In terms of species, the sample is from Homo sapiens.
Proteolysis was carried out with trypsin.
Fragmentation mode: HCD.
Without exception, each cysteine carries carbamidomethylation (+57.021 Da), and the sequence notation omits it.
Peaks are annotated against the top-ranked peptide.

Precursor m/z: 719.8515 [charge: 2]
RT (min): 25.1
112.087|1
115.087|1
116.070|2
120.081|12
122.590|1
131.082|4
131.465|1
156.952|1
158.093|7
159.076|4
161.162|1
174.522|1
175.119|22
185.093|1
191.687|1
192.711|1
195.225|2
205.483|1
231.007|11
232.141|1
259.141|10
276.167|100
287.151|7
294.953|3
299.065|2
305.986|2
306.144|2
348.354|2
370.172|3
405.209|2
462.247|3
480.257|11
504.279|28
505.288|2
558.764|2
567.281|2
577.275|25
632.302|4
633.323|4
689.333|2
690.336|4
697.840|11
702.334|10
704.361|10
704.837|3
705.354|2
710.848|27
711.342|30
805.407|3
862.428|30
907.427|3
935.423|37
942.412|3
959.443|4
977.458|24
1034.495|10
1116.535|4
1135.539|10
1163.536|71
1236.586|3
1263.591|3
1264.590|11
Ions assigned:
112.09 → Imm-R-NH3
120.08 → Imm-F
131.08 → a2+
158.09 → y1-NH3+
159.08 → b2+
175.12 → y1+
259.14 → y2-NH3+
276.17 → y2+
306.14 → b3+
405.21 → y3+
462.25 → b4+
504.28 → y4+
558.76 → y10-NH3++
567.28 → y10++
577.28 → b5+
632.30 → y11-NH3++
633.32 → y5+
704.36 → y6+
710.85 → p-H2O++
711.34 → p-NH3++
805.41 → y7+
862.43 → y8+
907.43 → a9+
935.42 → b9+
959.44 → y9-H2O+
977.46 → y9+
1034.50 → b10+
1116.54 → y10-NH3+
1135.54 → a11+
1163.54 → b11+
1236.59 → a12+
1263.59 → y11-NH3+
1264.59 → b12+
Possible identities:
1) SAFRDGTAEVETR	confident, 99%
Mods: none
Elemental formula: C59H95N19O23
Matched intensity: 84%
From protein: Transcription factor IIIB 50 kDa subunit (BRF2, Q9HAW0)
Precursor neutral mass: 1437.688 Da
Residues whose order the peaks leave open: S1-A2